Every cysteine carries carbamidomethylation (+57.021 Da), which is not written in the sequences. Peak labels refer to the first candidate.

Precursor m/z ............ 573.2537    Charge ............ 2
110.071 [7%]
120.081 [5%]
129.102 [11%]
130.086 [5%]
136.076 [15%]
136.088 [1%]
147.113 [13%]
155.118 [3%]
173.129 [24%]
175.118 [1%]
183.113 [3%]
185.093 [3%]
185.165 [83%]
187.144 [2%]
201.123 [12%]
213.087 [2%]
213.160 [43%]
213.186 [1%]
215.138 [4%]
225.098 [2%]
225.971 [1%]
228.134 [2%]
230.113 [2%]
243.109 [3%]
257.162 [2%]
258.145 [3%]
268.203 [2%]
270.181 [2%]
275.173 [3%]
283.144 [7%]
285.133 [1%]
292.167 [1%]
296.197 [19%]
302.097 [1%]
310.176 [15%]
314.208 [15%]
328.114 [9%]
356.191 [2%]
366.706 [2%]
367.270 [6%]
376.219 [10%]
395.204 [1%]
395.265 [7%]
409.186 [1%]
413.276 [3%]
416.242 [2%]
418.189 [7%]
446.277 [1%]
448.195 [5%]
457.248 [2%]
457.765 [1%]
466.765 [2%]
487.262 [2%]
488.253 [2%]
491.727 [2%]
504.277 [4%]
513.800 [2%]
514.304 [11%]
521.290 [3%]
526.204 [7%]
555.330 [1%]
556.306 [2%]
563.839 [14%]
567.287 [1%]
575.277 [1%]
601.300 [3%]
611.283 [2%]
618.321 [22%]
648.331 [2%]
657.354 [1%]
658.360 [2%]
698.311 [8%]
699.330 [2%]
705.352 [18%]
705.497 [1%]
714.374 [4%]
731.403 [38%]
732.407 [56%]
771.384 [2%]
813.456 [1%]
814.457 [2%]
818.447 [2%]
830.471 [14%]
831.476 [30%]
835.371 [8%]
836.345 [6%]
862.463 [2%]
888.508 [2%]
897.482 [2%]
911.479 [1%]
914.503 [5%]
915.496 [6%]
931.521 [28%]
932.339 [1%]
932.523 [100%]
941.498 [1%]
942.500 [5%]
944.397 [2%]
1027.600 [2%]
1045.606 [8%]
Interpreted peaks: 136.076 [Y immonium] | 310.176 [y2] | 147.113 [y1] | 129.102 [y1-18] | 835.371 [y6] | 698.311 [y5] | 418.189 [y6^2] | 283.144 [a2] | 110.071 [H immonium] | 836.345 [b6] | 120.081 [F immonium] | 130.086 [y1-17] | 448.195 [b3] | 491.727 [y7^2] | 611.283 [y4] | 409.186 [y6-18^2] | 292.167 [y2-18]
Proposed peptide: YFHSWDYK (90%)
Elemental formula: C57H68N12O14 | Theoretical neutral mass: 1144.4978 Da | Precursor error: -4.3 ppm | Matched intensity: 15% | Cleavages seen: 6 of 7 | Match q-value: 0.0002 | Observed mass: 1144.493 Da
Another precursor seems to contribute: VLTVINQTQK, charge 2, m/z 572.34; its peaks: 213.160 [b2] | 275.173 [y2] | 314.208 [b3] | 376.219 [y3] | 413.276 [b4] | 504.277 [y4] | 618.321 [y5] | 731.403 [y6] | 830.471 [y7] | 931.521 [y8]

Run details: Source organism: Scophthalmus maximus. Experimental condition: material: liver lipid droplets; time: 48 hours post-injection; treatment: PBS injection (control). Proteolysis: trypsin. Instrument used: Q Exactive HF. Fragmentation used: HCD.